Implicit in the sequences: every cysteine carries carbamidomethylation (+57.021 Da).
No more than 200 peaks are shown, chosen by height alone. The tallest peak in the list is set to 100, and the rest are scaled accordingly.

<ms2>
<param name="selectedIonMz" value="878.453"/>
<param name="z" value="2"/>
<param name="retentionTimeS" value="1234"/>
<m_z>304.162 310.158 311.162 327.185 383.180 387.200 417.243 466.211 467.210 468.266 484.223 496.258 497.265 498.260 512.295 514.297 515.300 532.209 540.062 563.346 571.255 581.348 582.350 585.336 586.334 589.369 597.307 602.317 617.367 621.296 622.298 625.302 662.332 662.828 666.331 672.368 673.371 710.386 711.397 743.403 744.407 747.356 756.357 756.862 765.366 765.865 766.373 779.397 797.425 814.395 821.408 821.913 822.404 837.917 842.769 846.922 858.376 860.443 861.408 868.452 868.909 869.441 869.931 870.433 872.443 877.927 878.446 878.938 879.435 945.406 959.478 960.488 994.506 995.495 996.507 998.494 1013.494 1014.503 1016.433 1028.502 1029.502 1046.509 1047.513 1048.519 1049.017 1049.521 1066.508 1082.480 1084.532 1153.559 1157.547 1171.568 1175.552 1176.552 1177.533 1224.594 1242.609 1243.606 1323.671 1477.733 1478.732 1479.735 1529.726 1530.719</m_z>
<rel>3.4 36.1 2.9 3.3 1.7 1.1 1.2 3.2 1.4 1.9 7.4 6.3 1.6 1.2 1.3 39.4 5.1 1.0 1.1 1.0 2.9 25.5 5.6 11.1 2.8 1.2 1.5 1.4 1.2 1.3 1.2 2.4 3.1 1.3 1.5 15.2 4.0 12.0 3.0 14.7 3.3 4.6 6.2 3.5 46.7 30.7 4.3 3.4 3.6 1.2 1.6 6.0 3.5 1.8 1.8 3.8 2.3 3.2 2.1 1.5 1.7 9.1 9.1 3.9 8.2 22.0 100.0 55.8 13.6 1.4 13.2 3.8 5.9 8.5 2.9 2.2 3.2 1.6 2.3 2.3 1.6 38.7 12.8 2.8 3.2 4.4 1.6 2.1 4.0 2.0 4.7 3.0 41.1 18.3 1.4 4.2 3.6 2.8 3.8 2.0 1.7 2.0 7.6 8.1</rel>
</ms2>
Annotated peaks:
304.162: y2
417.243: y3
514.297: y4
585.336: y5
672.368: y6
743.403: y7
872.443: y8
959.478: y9
1046.509: y10
1175.552: y11
1529.726: y12
765.366: y12++
821.913: y13++
581.348: b3
710.386: b4
797.425: b5
1013.494: b7
1084.532: b8
1171.568: b9
1242.609: b10
1028.502: y10-H2O
1157.547: y11-H2O
756.357: y12-H2O++
995.495: b7-H2O
1153.559: b9-H2O
1224.594: b10-H2O
869.441: p-H2O++
869.931: p-NH3++
878.446: p++
466.211: int. K[Biotin]E-H2O
468.266: int. IK[Biotin]
484.223: int. K[Biotin]E
571.255: int. K[Biotin]ES
597.307: int. IK[Biotin]E
467.210: int. K[Biotin]E-H2O isotope
515.300: y4 isotope
582.350: b3 isotope
586.334: y5 isotope
673.371: y6 isotope
744.407: y7 isotope
756.862: y12-H2O++ isotope
765.865: y12++ isotope
766.373: y12++ 2nd isotope
870.433: p-NH3++ isotope
960.488: y9 isotope
996.507: b7-H2O isotope
1014.503: b7 isotope
1029.502: y10-H2O isotope
1047.513: y10 isotope
1048.519: y10 2nd isotope
1176.552: y11 isotope
1243.606: b10 isotope
1530.719: y12 isotope
Interpretation: LIK[Biotin]ESSEASAPLER
Confidence: fairly high, 90%
Formula: C75H126N20O26S
Explained intensity: 71%
Bonds covered: 12 of 13
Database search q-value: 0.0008

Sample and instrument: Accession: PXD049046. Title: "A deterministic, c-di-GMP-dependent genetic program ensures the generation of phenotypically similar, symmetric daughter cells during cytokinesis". Organism of origin: Myxococcus xanthus. Sample details: material: cells; treatment: biotin 100 µM and cephalexin 35 µg/ml; time: 4 h; medium: 1% CTT liquid medium; extract: streptavidin enrichment of biotinylated proteins, on-bead tryptic digest. The proteins underwent trypsin digestion. Instrument: Orbitrap Exploris 480 (fragmentation by HCD).